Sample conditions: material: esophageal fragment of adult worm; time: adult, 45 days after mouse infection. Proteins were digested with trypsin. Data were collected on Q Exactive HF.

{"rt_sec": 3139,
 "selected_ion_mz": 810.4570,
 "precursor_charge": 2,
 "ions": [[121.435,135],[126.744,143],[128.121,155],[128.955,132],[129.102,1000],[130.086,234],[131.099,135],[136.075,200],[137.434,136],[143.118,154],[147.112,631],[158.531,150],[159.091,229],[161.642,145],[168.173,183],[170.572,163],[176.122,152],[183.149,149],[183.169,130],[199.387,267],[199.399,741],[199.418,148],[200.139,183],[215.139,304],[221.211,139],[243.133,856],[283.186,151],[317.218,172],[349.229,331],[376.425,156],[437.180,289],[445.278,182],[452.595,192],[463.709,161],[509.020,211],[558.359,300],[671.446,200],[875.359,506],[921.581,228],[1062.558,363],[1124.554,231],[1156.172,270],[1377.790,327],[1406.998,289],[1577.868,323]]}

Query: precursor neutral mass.
1618.899 Da = 2 × (m/z − 1.00728).

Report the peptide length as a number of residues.
The peptide has 14 residues.

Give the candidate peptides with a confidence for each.
LEVNENHLILQGLK - 99%

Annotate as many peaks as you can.
m/z 129.10: y(1)-H2O
m/z 130.09: y(1)-NH3
m/z 147.11: y(1)
m/z 215.14: a(2)
m/z 243.13: b(2)
m/z 317.22: y(3)
m/z 445.28: y(4)
m/z 558.36: y(5)
m/z 671.45: y(6)
m/z 921.58: y(8)
m/z 1062.56: b(9)
m/z 1377.79: y(12)

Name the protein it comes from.
Basement membrane-specific heparan sulfate proteoglycan core protein (A0A5K4F322), residues 3150 to 3163; it is shared, with other genes numbering 1.

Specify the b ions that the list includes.
b2 and b9.

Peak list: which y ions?
y1, y3, y4, y5, y6, y8 and y12.